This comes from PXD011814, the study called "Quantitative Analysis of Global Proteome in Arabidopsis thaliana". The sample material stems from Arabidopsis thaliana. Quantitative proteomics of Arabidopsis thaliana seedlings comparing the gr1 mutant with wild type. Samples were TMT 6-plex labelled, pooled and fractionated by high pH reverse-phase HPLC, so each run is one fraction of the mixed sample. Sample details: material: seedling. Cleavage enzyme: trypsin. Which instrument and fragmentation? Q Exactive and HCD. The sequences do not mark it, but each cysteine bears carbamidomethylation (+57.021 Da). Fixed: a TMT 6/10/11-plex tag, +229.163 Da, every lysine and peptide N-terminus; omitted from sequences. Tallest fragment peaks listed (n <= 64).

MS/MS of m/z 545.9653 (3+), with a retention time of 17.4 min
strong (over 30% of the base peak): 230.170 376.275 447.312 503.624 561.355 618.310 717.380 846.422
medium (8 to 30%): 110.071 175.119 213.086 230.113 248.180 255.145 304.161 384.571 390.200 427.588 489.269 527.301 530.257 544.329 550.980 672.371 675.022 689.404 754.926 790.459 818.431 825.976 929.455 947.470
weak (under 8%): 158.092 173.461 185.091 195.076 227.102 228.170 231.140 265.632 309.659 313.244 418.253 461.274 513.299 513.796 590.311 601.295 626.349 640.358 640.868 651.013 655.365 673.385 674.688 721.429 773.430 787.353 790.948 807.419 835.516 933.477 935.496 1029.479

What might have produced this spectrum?
CVEVETQNAK
Certainty: confident

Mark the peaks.
376.28 (y1) | 447.31 (y2) | 561.36 (y3) | 790.46 (y5) | 390.20 (b1) | 489.27 (b2) | 618.31 (b3) | 717.38 (b4) | 846.42 (b5) | 947.47 (b6) | 544.33 (y3-NH3) | 773.43 (y5-NH3) | 929.46 (b6-H2O) | 461.27 (a2) | 590.31 (a3) | 818.43 (a5) | 230.11 (internal-TQ) | 230.17 (cleaved tag)

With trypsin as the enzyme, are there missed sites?
Count: 0.

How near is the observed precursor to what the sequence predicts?
The mass error is +2.3 ppm, as the calculated m/z is 545.9641.